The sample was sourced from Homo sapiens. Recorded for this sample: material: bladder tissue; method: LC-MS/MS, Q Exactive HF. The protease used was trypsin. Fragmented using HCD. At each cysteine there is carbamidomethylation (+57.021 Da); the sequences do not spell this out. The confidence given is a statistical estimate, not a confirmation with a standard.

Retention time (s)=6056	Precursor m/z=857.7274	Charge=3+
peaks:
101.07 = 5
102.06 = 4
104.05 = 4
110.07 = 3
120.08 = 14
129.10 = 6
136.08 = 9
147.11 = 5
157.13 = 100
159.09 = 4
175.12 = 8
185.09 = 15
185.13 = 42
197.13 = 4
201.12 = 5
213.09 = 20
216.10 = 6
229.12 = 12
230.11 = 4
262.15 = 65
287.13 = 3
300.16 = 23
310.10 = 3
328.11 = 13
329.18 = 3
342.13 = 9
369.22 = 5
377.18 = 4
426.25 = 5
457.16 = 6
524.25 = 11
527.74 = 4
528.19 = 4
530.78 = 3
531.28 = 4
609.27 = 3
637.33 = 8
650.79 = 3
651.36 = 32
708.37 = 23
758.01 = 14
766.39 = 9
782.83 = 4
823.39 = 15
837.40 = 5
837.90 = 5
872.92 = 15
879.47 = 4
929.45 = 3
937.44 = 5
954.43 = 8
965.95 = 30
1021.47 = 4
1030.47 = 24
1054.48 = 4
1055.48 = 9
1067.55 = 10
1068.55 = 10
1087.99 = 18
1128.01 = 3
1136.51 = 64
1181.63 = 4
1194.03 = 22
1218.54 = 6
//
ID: AIDPDEGEAGRLEYTMDALFDSR (confidence 99%)
Modifications: none | Formula: C109H167N29O41S | Calculated monoisotopic mass: 2570.1595 Da | Explained intensity: 81% | Backbone bonds with an ion: 18 of 22 | From protein: Cadherin EGF LAG seven-pass G-type receptor 2 (CELSR2, Q9HCU4) | Neutral mass: 2570.160 Da
Marked peaks:
imm. E: 102.06
imm. M: 104.05
imm. F: 120.08
imm. Y: 136.08
a2: 157.13
y1: 175.12
int(DP-CO): 185.09
b2: 185.13
int(ID-CO): 201.12
int(DP): 213.09
int(ID): 229.12
y2: 262.15
b3: 300.16
int(DPD): 328.11
int(PDE): 342.13
y3: 377.18
int(DPDE): 457.16
y4: 524.25
int(PDEGE): 528.19
y5: 637.33
y6: 708.37
y20³⁺: 758.01
y7: 823.39
y14²⁺: 837.40
y14²⁺ iso1: 837.90
y15²⁺: 872.92
y16²⁺: 937.44
y8: 954.43
y17²⁺: 965.95
y18-H2O²⁺: 1021.47
y18²⁺: 1030.47
y9: 1055.48
y19²⁺: 1087.99
y20-NH3²⁺: 1128.01
y20²⁺: 1136.51
y21²⁺: 1194.03
y10: 1218.54